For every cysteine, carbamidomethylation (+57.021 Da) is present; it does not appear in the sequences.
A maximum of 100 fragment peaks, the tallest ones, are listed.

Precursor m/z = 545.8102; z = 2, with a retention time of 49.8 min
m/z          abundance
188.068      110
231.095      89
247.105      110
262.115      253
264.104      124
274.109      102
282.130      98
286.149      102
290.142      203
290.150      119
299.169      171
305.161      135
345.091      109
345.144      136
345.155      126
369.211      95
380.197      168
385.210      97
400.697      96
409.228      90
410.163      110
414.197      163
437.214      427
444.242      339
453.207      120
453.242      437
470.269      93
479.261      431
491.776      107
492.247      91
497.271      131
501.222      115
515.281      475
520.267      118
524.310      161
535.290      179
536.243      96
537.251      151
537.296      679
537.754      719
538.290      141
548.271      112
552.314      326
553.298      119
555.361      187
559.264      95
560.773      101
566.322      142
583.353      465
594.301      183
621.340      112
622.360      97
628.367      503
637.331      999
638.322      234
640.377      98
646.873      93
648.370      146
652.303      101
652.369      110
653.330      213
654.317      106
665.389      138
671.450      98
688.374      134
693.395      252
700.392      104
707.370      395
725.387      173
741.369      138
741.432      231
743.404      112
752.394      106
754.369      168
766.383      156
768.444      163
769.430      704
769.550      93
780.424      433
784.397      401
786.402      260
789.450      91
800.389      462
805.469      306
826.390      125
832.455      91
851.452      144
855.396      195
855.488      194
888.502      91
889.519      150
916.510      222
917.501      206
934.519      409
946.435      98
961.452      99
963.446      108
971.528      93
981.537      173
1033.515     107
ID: REIALWFR [99%]
Calculated mass: 1089.6083 Da | Matched intensity: 22% | Bonds covered: 6 of 7 | Protein's organism: Homo sapiens | Observed mass: 1089.606 Da | Stretches of unproven order: I3-A4
Annotation: b6 at 769.430; precursor-NH3(2+) at 537.296; b5 at 583.353; b4-NH3 at 453.242; y7 at 934.519; y6 at 805.469; a6 at 741.432; b7 at 916.510; a5 at 555.361; b5-NH3 at 566.322; y2-NH3 at 305.161; y4 at 621.340; b6-NH3 at 752.394; b2 at 286.149; b4 at 470.269; a7 at 888.502

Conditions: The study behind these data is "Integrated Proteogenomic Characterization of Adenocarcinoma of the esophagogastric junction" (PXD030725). This sample is of Homo sapiens origin. The sample: material: esophagogastric junction tissue. The digestion used trypsin. These spectra were measured on autoflex.